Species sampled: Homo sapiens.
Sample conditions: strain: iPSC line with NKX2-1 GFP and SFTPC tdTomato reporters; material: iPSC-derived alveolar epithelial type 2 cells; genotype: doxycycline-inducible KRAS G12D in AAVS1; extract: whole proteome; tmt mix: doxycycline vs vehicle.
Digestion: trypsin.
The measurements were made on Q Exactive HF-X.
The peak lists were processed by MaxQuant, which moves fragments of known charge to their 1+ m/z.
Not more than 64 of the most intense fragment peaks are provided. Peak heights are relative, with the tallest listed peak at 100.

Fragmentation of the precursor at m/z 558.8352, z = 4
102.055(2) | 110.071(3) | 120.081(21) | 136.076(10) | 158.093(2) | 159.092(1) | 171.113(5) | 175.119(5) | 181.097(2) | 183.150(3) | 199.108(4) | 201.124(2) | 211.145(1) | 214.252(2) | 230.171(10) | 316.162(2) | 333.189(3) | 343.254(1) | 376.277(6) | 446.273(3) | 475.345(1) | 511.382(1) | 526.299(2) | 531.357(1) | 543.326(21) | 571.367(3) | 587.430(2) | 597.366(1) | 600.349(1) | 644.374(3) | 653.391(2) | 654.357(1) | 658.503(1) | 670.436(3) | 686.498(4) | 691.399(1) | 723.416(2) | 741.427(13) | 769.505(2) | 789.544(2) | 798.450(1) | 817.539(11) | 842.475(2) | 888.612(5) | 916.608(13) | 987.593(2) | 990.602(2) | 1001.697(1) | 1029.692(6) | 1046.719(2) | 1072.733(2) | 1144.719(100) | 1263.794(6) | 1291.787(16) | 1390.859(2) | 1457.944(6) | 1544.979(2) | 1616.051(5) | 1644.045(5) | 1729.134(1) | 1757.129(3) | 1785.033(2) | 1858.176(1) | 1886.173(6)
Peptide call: (tmt)-K(tmt)VMVLDFVTPTPLGTR
Match confidence: high
Runners-up: none in contention
Molecular formula: C97[13C]8H176N22[15N]2O26S
Theoretical neutral mass: 2231.3117 Da
Error: -0.0 ppm
Explained intensity: 77%
Cleavages seen: 14 of 15
From protein: Thioredoxin reductase 1, cytoplasmic (TXNRD1, Q16881)
Position in protein: 187-202
Species: Homo sapiens
Residues the ladder does not order: G14-T15
Annotation: [(120.081, "imm F"), (158.093, "y(1)-17"), (171.113, "internal LG"), (175.119, "y(1)"), (181.097, "internal TP-18"), (183.150, "internal PL-28"), (199.108, "internal TP"), (201.124, "internal VT"), (211.145, "internal PL"), (230.171, "whole tag"), (316.162, "y(3)-17"), (333.189, "y(3)"), (446.273, "y(4)"), (526.299, "y(5)-17"), (543.326, "y(5)"), (587.430, "b(1)"), (644.374, "y(6)"), (658.503, "a(2)"), (686.498, "b(2)"), (723.416, "y(7)-18"), (741.427, "y(7)"), (789.544, "a(3)"), (817.539, "b(3)"), (842.475, "y(8)"), (888.612, "a(4)"), (916.608, "b(4)"), (1001.697, "a(5)"), (1029.692, "b(5)"), (1144.719, "b(6)"), (1263.794, "a(7)"), (1291.787, "b(7)"), (1390.859, "b(8)")]